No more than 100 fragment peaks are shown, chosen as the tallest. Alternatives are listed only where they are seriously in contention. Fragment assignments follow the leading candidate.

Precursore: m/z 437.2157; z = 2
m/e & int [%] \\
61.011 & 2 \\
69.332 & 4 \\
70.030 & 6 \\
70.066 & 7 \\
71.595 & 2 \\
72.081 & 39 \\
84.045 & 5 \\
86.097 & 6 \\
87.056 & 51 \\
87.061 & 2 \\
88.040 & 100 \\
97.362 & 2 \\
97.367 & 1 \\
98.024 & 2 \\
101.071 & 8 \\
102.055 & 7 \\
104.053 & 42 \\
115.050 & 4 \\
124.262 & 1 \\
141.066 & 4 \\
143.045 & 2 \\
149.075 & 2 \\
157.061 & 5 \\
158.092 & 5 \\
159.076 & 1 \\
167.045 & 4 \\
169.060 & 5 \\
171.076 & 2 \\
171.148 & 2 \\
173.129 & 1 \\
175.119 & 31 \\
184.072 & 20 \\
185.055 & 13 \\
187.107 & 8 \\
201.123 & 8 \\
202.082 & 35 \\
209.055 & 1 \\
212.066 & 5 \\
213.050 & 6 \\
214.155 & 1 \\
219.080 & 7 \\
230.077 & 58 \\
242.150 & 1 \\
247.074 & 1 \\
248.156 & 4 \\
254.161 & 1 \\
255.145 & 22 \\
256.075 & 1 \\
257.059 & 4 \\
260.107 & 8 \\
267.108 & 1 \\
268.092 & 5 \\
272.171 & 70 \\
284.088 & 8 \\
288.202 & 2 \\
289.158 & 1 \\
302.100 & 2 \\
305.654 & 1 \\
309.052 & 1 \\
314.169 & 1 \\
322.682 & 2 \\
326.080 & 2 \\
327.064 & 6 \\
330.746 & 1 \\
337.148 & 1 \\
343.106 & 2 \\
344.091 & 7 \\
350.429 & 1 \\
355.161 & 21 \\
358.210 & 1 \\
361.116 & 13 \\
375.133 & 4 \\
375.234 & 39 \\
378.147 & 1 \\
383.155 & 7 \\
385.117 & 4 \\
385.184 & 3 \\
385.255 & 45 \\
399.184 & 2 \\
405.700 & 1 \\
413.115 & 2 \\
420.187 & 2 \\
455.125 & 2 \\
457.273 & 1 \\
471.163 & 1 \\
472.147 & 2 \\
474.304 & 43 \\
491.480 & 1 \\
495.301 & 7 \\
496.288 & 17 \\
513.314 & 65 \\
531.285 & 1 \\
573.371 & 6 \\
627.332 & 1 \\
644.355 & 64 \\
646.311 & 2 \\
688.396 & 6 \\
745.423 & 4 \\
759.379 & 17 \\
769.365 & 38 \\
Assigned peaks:
mz,ion
175.119,y(1)
272.171,y(2)
385.255,y(3)
513.314,y(4)
644.355,y(5)
322.682,y(5) 2+
759.379,y(6)
230.077,b(2)
361.116,b(3)
158.092,y(1)-NH3
254.161,y(2)-H2O
255.145,y(2)-NH3
495.301,y(4)-H2O
496.288,y(4)-NH3
627.332,y(5)-NH3
314.169,y(5)-NH3 2+
212.066,b(2)-H2O
213.050,b(2)-NH3
343.106,b(3)-H2O
344.091,b(3)-NH3
471.163,b(4)-H2O
472.147,b(4)-NH3
87.056,a(1)
202.082,a(2)
214.155,internal QI-CO
219.080,internal DM-CO
242.150,internal QI
247.074,internal DM
260.107,internal MQ
375.133,internal DMQ
70.066,imm(P)
84.045,imm(Q-NH3)
86.097,imm(L/I)
88.040,imm(D)
101.071,imm(Q)
104.053,imm(M)
Interpretation: NDMQIPR, probability 99%
Mods: none | Chemical formula: C35H60N12O12S | Cleavages seen: 6 of 6 | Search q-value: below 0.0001 | Protein's organism: Paracoccus denitrificans | Observed mass: 872.417 Da
Likely also present: EGDVVSIR [z=2] - y(2) 288.202, b(3) 302.100, y(3) 375.234, y(4) 474.304, y(5) 573.371, y(6) 688.396, y(7) 745.423

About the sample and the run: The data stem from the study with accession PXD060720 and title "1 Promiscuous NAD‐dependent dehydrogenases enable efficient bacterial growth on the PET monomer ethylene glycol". Sampled organism(s): Paracoccus denitrificans SD1. The sample: material: cells. The digest was prepared with trypsin. Setup: Orbitrap Exploris 480, HCD.